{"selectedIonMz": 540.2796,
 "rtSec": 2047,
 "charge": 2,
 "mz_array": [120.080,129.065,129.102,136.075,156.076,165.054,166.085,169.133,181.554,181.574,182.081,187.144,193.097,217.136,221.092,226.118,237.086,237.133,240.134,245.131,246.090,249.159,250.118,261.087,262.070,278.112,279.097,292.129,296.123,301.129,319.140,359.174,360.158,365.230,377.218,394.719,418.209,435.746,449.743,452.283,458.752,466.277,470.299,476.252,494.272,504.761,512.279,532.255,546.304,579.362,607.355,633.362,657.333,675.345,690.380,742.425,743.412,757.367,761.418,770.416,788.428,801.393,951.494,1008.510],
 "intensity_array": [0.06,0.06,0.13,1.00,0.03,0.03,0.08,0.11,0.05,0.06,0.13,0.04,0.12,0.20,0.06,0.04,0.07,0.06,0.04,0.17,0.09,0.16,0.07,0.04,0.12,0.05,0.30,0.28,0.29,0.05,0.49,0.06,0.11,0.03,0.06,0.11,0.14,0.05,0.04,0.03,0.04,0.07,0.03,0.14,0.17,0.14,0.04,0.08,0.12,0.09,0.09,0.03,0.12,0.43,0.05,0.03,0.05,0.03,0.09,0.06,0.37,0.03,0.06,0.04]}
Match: AGYIEKVHY [confident]
Modified residues: none
Formula: C51H74N12O14
Mass error: -0.1 ppm
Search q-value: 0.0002
Organism: Homo sapiens
Observed mass: 1078.545 Da
Assignments:
129.065 → b2
136.075 → immonium Y
182.081 → y1
193.097 → int. GY-28
221.092 → int. GY
237.133 → int. VH
292.129 → b3
301.129 → y2-18
319.140 → y2
365.230 → int. KVH
394.719 → y6^2+
418.209 → y3
449.743 → b8^2+
470.299 → int. IEKV
476.252 → y7^2+
494.272 → int. EKVH
504.761 → y8^2+
546.304 → y4
657.333 → y5-18
675.345 → y5
743.412 → b7-18
761.418 → b7
770.416 → y6-18
788.428 → y6
951.494 → y7
1008.510 → y8

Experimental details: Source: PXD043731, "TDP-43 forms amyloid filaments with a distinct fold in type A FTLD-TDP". Source organism: Homo sapiens. The sample was digested using chymotrypsin. Fragmentation was carried out by HCD, with Orbitrap Eclipse as the instrument.